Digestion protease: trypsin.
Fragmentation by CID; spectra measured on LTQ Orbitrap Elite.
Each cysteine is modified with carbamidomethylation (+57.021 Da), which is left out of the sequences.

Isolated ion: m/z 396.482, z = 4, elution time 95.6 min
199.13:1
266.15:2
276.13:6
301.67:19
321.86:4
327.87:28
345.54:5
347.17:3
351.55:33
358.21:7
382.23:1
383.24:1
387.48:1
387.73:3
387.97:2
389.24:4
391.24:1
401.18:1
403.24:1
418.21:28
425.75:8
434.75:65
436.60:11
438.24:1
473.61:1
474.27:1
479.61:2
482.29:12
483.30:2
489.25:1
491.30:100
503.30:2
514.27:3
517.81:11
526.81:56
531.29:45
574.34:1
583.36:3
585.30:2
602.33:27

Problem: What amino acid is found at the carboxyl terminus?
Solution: Residue: lysine (K).

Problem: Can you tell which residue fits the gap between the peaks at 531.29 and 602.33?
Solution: The residue mass of alanine (A) is 71.04, which matches the gap of 71.04.

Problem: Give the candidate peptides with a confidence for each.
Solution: FQAALALSRVELHK
Conf.: almost certain, 99%

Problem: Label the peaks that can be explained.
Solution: y3^2 = 199.13, b2 = 276.13, y8^3 = 327.87, b3 = 347.17, y9^3 = 351.55, y6-H2O^2 = 382.23, y10^3 = 389.24, y6^2 = 391.24, b4-NH3 = 401.18, b4 = 418.21, y7-H2O^2 = 425.75, y7^2 = 434.75, y12^3 = 436.60, b13^3 = 479.61, y8-H2O^2 = 482.29, y8^2 = 491.30, a5 = 503.30, b5-NH3 = 514.27, y9-H2O^2 = 517.81, y9^2 = 526.81, b5 = 531.29, y10^2 = 583.36, b6-NH3 = 585.30, b6 = 602.33

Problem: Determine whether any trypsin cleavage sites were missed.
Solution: Total missed: 1 (after R9).

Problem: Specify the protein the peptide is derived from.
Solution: KIF-binding protein (Kifbp, Q6ZPU9), residues 13 to 26.

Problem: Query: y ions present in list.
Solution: y3, y6, y7, y8, y9, y10 and y12.

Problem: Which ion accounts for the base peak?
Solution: m/z 491.30 is y8^2: the last 8 residues (LSRVELHK), charge 2+.